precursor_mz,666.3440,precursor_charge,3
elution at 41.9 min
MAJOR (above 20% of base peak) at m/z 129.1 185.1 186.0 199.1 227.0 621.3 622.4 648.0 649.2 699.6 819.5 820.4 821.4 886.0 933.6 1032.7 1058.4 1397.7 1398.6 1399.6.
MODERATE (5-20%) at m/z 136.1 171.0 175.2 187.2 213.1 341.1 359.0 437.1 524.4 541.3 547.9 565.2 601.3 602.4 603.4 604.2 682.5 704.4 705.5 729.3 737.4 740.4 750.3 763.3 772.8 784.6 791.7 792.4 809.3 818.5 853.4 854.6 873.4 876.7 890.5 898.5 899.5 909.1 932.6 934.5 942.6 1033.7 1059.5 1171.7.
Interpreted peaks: y(1)+ 175.2, y(5)+ 621.3, y(7)+ 898.5, y(8)+ 1058.4, y(9)+ 1171.7, y(11)+ 1397.7, y(11)++ 699.6, y(12)++ 763.3, y(15)++ 886.0, y(16)++ 942.6, b(13)++ 737.4, y(16)-H2O++ 933.6, b(10)-H2O++ 541.3, a(2)+ 199.1, imm Y 136.1, y(5)+ isotope 622.4, y(7)+ isotope 899.5, y(8)+ isotope 1059.5, y(11)+ isotope 1398.6
Peptide: ILSTGKPEIC[Carbamidomethyl]NYPFTTR
Estimated probability: 99%
Also possible: none in contention
Calculated mass: 1996.0088 Da | Bonds covered: 10 of 16 | Precursor neutral mass: 1996.010 Da | Order not shown by the fragments: S3-G5, P7-E8, N11-Y12, F14-T16

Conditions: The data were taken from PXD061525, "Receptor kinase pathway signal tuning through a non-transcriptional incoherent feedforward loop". Sample: Arabidopsis thaliana. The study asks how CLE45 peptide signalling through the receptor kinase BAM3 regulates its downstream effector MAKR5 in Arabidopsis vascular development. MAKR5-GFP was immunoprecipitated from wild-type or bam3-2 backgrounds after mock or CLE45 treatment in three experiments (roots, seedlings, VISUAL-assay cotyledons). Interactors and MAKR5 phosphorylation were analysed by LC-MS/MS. Sample conditions: treatment: CLE45 peptide; material: roots; dose: 20 nM; time: 3 h treatment; extract: anti-GFP immunoprecipitate, gel lane 15-250 kDa. Cleaved with trypsin. Source instrument: Orbitrap Fusion. Expect fragment mass errors of up to 0.5 m/z.